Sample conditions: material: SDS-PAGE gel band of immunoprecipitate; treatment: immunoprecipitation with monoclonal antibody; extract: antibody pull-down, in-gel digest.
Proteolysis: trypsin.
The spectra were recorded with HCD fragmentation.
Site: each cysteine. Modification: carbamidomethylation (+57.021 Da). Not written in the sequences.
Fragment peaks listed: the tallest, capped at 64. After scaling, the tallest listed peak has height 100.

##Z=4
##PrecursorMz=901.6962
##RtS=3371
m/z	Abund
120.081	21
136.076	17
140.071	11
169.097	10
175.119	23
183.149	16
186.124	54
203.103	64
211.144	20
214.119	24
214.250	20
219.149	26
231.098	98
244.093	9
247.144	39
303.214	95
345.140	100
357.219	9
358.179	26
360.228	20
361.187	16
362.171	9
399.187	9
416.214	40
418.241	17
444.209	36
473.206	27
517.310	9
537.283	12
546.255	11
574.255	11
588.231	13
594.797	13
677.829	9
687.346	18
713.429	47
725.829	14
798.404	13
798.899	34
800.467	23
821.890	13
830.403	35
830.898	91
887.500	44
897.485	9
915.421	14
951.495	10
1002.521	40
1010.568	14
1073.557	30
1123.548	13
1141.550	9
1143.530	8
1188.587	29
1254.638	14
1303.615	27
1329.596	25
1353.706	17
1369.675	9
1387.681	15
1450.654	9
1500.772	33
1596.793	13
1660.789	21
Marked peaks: y1 +R (175.119) | y2 +K (303.214) | y3 +D (418.241) | y4 +V (517.310) | y6 +PV (713.429) | y6++ (357.219) | y7 +S (800.467) | y8 +S (887.500) | y9 +D (1002.521) | y10 +A (1073.557) | y10++ (537.283) | y11 +N[Deamidated] (1188.587) | y11++ (594.797) | y12 +D (1303.615) | y13 +M[Oxidation] (1450.654) | y13++ (725.829) | y15 +PL (1660.789) | y15++ (830.898) | b2 +TE (231.098) | b3 +N (345.140) | b4 +V (444.209) | y15-CH4SO (1596.793) | y15-CH4SO++ (798.899) | y15-H2O++ (821.890) | b5-NH3 (574.255) | a2 (203.103) | a4 (416.214) | int. PL-CO (183.149) | int. NV-CO (186.124) | int. PL (211.144) | int. NV (214.119) | int. VF-CO (219.149) | int. EN (244.093) | int. VF (247.144) | int. PLM[Oxidation] (358.179) | int. NVF (361.187) | int. FVD (362.171) | int. PLM[Oxidation]D (473.206) | int. PLM[Oxidation]DN[Deamidated] (588.231) | immonium F (120.081) | immonium Y (136.076)
Possible peptides:
1) TENVFVDEPLIHATTYIPLM[Oxidation]DN[Deamidated]ADSSPVVDKR	99%
Modifications: oxidation on M20 and deamidation on N22; Formula: C158H247N39O55S; Calculated monoisotopic mass: 3602.7450 Da; Precursor mass error: +3.0 ppm; Matched intensity: 79%; Source protein: Kinectin (KTN1, Q86UP2); Location: 218-249; Protein's organism: Homo sapiens; Neutral mass: 3602.756 Da